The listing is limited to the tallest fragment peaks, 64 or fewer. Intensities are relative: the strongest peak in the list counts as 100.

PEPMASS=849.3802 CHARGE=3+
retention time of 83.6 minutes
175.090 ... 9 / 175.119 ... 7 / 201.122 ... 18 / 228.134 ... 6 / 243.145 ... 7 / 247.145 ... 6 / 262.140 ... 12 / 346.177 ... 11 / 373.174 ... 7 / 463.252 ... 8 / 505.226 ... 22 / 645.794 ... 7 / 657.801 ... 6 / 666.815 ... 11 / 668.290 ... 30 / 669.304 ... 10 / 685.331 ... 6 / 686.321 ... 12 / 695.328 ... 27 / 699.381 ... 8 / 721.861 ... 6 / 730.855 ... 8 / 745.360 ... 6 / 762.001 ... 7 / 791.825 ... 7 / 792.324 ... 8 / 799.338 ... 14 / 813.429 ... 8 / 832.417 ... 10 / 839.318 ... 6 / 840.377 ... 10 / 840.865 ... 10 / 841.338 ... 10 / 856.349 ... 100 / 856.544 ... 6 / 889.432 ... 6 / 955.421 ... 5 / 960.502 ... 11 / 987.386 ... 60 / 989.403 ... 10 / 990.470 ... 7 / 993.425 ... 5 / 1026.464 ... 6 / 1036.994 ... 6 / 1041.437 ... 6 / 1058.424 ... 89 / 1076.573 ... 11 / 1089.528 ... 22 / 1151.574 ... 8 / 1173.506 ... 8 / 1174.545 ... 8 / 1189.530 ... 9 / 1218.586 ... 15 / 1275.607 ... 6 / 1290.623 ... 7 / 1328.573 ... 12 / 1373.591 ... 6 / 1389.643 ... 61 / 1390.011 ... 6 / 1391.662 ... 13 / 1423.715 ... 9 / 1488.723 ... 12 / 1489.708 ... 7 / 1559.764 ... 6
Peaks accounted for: y2 +DK 262.14, y4 +NE 505.23, y5 +Y 668.29, y6 +M 799.34, y7 +G 856.35, y8 +M 987.39, y9 +A 1058.42, y13 1328.57, y21 2+ 1173.51, b2 +VT 201.12, b4 +YV 463.25, b6 +VH 699.38, b7 +N 813.43, b8 +F 960.50, b9 +E 1089.53, b10 +E 1218.59, b11 +G 1275.61, b12 2+ +G 666.82, b13 +G 1389.64, b13 2+ 695.33, b14 +V 1488.72, b15 +A 1559.76, y3-H2O 373.17, y7-NH3 839.32, b3-H2O 346.18, b12-H2O 2+ 657.80, b13-H2O 2+ 686.32, int GVA 228.13
Possible identities:
1. VTYVVHNFEEGGGVAMGMYNEDK 99%
Modifications: none | Molecular formula: C111H164N28O37S2 | Error: -2.6 ppm | Bond coverage: 17 of 22 | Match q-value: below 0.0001 | From protein: Isocitrate dehydrogenase [NADP] (Idh1, G3HU51) | Location: 165-187 | Protein's organism: Cricetulus griseus

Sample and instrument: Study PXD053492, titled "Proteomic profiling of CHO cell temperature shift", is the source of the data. Sample: Cricetulus griseus. The sample: strain: CHO-K1 (monoclonal antibody producing); material: cells; medium: SFM-II; treatment: temperature shift to 31 °C. Peptides were generated by digestion with trypsin. Instrument used: Orbitrap Eclipse. Fragmentation used: HCD.